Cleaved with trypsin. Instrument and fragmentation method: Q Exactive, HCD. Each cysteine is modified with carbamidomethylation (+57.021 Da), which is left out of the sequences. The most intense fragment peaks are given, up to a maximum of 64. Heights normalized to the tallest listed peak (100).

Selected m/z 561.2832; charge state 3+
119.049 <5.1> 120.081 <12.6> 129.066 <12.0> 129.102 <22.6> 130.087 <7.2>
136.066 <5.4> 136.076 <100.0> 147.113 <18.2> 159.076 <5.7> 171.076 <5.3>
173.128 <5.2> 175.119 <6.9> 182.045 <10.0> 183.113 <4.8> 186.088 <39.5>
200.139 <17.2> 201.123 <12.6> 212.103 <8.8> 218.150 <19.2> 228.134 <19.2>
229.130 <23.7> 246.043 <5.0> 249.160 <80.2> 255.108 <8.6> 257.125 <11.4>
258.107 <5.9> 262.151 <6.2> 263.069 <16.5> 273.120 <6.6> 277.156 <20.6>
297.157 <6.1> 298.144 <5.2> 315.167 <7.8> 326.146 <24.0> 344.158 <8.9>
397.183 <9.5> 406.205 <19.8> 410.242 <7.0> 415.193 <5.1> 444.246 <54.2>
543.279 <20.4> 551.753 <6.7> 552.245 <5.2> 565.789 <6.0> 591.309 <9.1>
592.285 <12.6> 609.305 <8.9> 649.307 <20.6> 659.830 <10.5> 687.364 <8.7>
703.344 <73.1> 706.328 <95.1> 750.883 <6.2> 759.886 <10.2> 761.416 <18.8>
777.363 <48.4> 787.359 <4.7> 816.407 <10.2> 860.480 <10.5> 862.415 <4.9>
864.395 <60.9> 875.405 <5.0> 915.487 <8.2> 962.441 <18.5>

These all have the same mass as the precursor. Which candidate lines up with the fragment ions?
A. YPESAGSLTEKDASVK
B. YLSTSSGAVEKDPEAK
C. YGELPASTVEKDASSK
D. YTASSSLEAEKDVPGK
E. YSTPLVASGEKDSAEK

Answer: B

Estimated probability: 0.99
Peak identities: 129.102 y1-H2O, 130.087 y1-NH3, 136.076 immonium Y, 147.113 y1, 200.139 y2-H2O, 201.123 y2-NH3, 218.150 y2, 228.134 internal GAV, 249.160 a2, 277.156 b2, 315.167 internal SGAV, 444.246 y4, 565.789 y11++, 609.305 y12++, 659.830 y13++, 687.364 y6, 703.344 y14++, 750.883 y15-H2O++, 759.886 y15++, 816.407 y7, 915.487 y8
Likely also present: AGGASAGGWGSSR [z=2] - 129.066 b2, 175.119 y1, 186.088 b3, 257.125 b4, 262.151 y2, 344.158 b5, 406.205 y4, 415.193 b6, 592.285 y5, 649.307 y6, 706.328 y7, 777.363 y8, 864.395 y9